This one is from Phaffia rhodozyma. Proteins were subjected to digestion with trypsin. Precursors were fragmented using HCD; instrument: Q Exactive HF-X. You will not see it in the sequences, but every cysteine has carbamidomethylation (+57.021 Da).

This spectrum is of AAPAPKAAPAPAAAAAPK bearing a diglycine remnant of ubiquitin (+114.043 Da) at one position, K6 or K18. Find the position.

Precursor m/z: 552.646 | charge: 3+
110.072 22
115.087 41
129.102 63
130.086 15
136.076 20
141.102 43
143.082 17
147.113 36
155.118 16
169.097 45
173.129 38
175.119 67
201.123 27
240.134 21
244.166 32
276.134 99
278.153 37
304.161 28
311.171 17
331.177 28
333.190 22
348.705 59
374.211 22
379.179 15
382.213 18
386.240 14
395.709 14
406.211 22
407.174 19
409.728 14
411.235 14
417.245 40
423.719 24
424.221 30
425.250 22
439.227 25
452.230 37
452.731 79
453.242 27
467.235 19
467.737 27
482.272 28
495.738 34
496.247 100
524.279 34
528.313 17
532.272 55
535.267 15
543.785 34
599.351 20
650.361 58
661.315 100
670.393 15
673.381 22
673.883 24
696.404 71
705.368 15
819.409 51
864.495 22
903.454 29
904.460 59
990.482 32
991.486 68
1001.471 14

Site assignment: K6 (AAPAPK(gg)AAPAPAAAAAPK). y_8²⁺ at 348.705, b_6 at 650.361 and y_8 at 696.404: consistent with K6, not with K18.

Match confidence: 0.99
What each peak is: y_1 = 147.113; y_2 = 244.166; y_4 = 386.240; y_6 = 528.313; y_7 = 599.351; y_8 = 696.404; y_8²⁺ = 348.705; y_10 = 864.495; y_14²⁺ = 673.381; b_2 = 143.082; b_3 = 240.134; b_4 = 311.171; b_6 = 650.361; y_1-H2O = 129.102; y_1-NH3 = 130.086; a_2 = 115.087; int APK(gg) = 411.235; int APK(gg)A = 482.272; y_14²⁺ M+1 = 673.883